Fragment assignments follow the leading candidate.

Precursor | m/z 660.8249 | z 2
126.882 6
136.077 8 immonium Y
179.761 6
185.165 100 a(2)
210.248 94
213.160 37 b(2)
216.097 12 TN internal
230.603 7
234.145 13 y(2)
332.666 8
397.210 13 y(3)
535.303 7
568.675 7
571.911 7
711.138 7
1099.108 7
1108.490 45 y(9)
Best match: LVTNEETHYSK
Assignment confidence: fairly high
Mods: none
Elemental formula: C57H89N15O21
Calculated monoisotopic mass: 1319.6357 Da
Matched intensity: 59%
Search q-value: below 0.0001
Protein match: Ferredoxin--NADP reductase 2 (yumC, O05268)
Species: Bacillus subtilis
Neutral mass: 1319.635 Da
Order taken from the database: L1-V2, T3-H8, S10-K11

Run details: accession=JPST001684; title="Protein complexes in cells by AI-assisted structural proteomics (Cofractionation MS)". Organism of origin: Bacillus subtilis subsp. subtilis str. 168. Sample conditions: strain: 168. Proteins were digested with trypsin. Recorded on Q Exactive.